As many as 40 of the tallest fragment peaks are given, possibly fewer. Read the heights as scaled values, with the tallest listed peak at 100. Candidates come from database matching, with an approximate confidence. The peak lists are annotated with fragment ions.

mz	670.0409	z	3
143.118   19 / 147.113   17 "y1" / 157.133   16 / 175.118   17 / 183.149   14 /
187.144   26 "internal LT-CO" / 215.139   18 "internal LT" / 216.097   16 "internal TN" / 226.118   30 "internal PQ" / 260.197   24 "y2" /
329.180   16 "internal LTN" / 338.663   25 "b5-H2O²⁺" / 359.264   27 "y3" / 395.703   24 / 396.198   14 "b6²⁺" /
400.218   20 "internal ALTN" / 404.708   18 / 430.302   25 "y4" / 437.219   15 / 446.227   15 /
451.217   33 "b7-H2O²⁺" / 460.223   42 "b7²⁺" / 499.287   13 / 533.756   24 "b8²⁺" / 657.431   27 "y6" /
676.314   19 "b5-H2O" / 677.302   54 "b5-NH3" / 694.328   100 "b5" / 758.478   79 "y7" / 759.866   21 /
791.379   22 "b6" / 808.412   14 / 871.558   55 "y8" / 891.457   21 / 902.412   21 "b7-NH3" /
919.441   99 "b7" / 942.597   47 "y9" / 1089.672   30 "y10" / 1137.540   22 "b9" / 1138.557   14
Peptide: QFRFDPQFALTNIAVLK (99%)
Mods: none | Elemental formula: C95H146N24O24 | Monoisotopic mass: 2007.0942 Da | Bond coverage: 11 of 16 | Source protein: HLA class II histocompatibility antigen, DQ alpha 1 chain (HLA-DQA1, P01909) | Location: 76-92 | Species: Homo sapiens | Precursor neutral mass: 2007.101 Da | Residues whose order the peaks leave open: Q1-D5, N12-I13

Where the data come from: The sample analysed here came from Homo sapiens. Sample conditions: material: extracellular vesicles from monocyte-derived macrophages. Proteins were subjected to digestion with trypsin. The peptide ions were fragmented by HCD.